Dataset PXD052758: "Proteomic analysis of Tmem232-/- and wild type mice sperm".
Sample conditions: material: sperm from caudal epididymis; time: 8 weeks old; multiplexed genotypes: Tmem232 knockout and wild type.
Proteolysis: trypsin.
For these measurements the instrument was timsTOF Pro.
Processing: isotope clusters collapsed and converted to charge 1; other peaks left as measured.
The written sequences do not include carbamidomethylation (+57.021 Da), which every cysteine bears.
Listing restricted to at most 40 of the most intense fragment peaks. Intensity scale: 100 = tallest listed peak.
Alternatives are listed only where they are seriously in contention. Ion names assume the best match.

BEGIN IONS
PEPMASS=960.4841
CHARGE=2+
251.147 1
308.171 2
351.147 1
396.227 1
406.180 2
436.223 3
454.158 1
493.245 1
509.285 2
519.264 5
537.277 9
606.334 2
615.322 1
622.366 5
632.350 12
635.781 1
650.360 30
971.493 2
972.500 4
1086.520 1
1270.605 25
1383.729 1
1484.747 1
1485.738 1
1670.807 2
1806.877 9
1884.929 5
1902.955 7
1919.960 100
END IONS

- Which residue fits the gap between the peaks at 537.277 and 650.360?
  The observed gap, 113.083, agrees with the residue mass of leucine or isoleucine (L/I), 113.084.

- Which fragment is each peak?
  971.493 [y8] | 1086.520 [y9] | 1270.605 [y11] | 1484.747 [y13] | 1806.877 [y16] | 251.147 [b2] | 308.171 [b3] | 537.277 [b5] | 650.360 [b6] | 519.264 [b5-H2O] | 632.350 [b6-H2O] | 509.285 [a5] | 622.366 [a6] | 1919.960 [p] | 1485.738 [y13 13C]

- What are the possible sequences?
  IHGQTIPSDGNIFTYTR, probability 99%

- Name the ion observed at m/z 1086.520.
  m/z 1086.520 is y9: the last 9 residues (DGNIFTYTR), charge 1+.

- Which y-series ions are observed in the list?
  y8, y9, y11, y13 and y16.

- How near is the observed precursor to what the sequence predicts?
  The m/z calculates to 960.4841, so the error is 0.0 ppm.